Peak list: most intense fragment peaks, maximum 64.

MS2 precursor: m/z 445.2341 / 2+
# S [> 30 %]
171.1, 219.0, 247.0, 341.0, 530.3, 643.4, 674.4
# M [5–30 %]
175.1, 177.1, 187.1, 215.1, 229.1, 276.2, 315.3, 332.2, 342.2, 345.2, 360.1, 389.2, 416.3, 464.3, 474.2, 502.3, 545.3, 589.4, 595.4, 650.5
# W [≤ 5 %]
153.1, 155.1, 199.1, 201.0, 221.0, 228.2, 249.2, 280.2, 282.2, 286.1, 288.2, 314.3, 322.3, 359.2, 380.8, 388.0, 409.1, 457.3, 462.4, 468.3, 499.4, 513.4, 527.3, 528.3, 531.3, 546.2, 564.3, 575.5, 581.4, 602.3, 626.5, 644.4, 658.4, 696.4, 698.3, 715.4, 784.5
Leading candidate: DMINAGLR (99%)
Chemical formula: C36H64N12O12S
Calculated monoisotopic mass: 888.4487 Da
Intensity explained: 58%
Cleavages seen: 6 of 7
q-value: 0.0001
Neutral mass: 888.454 Da
Fragment ions: y1 175.1 | a2 219.0 | b2-H2O 229.1 | b2 247.0 | y2 288.2 | a3 332.2 | y3 345.2 | b3 360.1 | y4 416.3 | b4 474.2 | b5-H2O 527.3 | b5-NH3 528.3 | y5 530.3 | y5 isotope 531.3 | b5 545.3 | b5 isotope 546.2 | b6 602.3 | y6 643.4 | y6 isotope 644.4 | b7-NH3 698.3 | b7 715.4

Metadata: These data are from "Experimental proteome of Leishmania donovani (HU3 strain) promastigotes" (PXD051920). The sample comes from Leishmania donovani. The sample: strain: HU3; material: promastigote cells; time: mid-logarithmic growth phase; medium: RPMI with 10% fetal bovine serum and hemin. Protein cleavage by trypsin. The instrument in this experiment was LTQ Orbitrap Velos. The fragment scans are low resolution (about ±0.5 m/z).